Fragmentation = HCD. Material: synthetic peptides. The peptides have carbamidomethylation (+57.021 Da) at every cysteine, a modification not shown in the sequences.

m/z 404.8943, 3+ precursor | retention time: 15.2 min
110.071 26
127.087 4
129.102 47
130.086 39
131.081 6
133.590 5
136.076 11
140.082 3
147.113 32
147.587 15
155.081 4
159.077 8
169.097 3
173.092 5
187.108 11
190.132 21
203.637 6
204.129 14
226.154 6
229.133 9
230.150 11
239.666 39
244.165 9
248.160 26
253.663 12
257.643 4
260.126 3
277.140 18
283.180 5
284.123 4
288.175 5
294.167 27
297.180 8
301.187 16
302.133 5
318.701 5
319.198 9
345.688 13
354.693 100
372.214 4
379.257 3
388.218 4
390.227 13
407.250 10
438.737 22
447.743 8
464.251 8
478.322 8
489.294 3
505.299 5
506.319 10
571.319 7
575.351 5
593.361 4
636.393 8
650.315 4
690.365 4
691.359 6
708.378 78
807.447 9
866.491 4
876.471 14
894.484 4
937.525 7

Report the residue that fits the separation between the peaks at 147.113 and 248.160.
The observed gap, 101.047, agrees with the residue mass of threonine (T), 101.048.

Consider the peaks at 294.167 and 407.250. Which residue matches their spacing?
Delta = 113.083; match: leucine or isoleucine (L/I) (residue mass 113.084).

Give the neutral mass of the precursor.
1211.661 Da, where the mass equals 3 times (m/z − 1.00728).

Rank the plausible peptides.
  HRLVSDVSATK, probability 99%

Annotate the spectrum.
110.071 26 imm(H)
127.087 4 ?
129.102 47 y1-H2O
130.086 39 y1-NH3
131.081 6 int(SA-CO)
133.590 5 ?
136.076 11 ?
140.082 3 ?
147.113 32 y1
147.587 15 b2^2
155.081 4 int(AT-H2O)
159.077 8 int(SA)
169.097 3 int(VS-H2O)
173.092 5 int(AT)
187.108 11 int(VS)
190.132 21 ?
203.637 6 ?
204.129 14 b3^2
226.154 6 ?
229.133 9 ?
230.150 11 y2-H2O
239.666 39 ?
244.165 9 ?
248.160 26 y2
253.663 12 b4^2
257.643 4 ?
260.126 3 int(SAT)
277.140 18 b2-NH3
283.180 5 ?
284.123 4 int(VSD-H2O)
288.175 5 b5-H2O^2
294.167 27 b2
297.180 8 b5^2
301.187 16 y3-H2O
302.133 5 int(VSD)
318.701 5 ?
319.198 9 y3
345.688 13 b6-H2O^2
354.693 100 b6^2
372.214 4 ?
379.257 3 a3
388.218 4 y4-H2O
390.227 13 b3-NH3
407.250 10 b3
438.737 22 b8-H2O^2
447.743 8 b8^2
464.251 8 ?
478.322 8 a4
489.294 3 b4-NH3
505.299 5 y5
506.319 10 b4
571.319 7 ?
575.351 5 ?
593.361 4 ?
636.393 8 ?
650.315 4 ?
690.365 4 b6-H2O
691.359 6 b6-NH3
708.378 78 b6
807.447 9 b7
866.491 4 ?
876.471 14 b8-H2O
894.484 4 b8
937.525 7 ?

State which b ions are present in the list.
b2, b3, b4, b5, b6, b7 and b8.

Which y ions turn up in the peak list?
y1, y2, y3 and y5.

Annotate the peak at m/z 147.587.
m/z 147.587 = b2^2; the first 2 residues (HR), charge 2+.

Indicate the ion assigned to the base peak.
The peak at m/z 354.693 is b6^2: the first 6 residues (HRLVSD), charge 2+.